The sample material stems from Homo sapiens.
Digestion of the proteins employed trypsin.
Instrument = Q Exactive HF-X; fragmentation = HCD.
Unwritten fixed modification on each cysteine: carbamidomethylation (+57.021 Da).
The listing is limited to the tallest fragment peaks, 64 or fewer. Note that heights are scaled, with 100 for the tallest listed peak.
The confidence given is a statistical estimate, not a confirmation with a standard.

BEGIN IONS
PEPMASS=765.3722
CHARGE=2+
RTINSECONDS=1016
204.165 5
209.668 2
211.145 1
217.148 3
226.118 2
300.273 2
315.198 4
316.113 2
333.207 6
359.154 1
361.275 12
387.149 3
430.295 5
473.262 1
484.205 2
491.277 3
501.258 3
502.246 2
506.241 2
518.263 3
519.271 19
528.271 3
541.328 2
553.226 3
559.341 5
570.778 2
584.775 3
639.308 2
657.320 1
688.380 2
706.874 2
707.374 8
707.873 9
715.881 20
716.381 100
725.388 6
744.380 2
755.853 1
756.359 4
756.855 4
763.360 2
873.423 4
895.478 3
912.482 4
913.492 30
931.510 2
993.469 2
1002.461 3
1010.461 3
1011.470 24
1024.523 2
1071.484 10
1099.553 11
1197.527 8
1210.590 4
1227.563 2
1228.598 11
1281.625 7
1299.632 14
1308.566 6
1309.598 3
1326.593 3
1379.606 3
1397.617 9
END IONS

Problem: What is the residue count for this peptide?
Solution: A total of 13 residues.

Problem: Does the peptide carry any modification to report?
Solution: Yes. To report: a SILAC label on K1, phosphorylation on S10 and a SILAC label on K13.

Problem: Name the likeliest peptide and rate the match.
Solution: K(+4)AEGEPQEES(ph)PLK(+4)
Reliability: 99%

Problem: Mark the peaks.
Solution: 204.165 is b2, 211.145 is internal PL, 226.118 is internal PQ, 315.198 is b3-H2O, 316.113 is internal EGE, 333.207 is b3, 361.275 is y3, 387.149 is internal QEE, 430.295 is y4-H3PO4, 484.205 is internal EPQE, 491.277 is a5, 501.258 is b5-H2O, 502.246 is b5-NH3, 506.241 is y8²⁺, 519.271 is b5, 528.271 is y4, 559.341 is y5-H3PO4, 584.775 is b11-H3PO4²⁺, 639.308 is y5-H2O, 657.320 is y5, 688.380 is y6-H3PO4, 716.381 is precursor-H3PO4²⁺, 744.380 is b7, 756.359 is precursor-H2O²⁺, 756.855 is precursor-NH3²⁺, 873.423 is b8, 913.492 is y8-H3PO4, 993.469 is y8-H2O, 1002.461 is b9, 1011.470 is y8, 1071.484 is b10-H3PO4, 1099.553 is y10-H3PO4, 1197.527 is y10, 1228.598 is y11-H3PO4, 1281.625 is b12-H3PO4, 1299.632 is y12-H3PO4, 1308.566 is y11-H2O, 1326.593 is y11, 1379.606 is b12, 1397.617 is y12

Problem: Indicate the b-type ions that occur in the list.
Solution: b2, b3, b5, b7, b8, b9 and b12.

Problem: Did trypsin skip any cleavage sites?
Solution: No, none.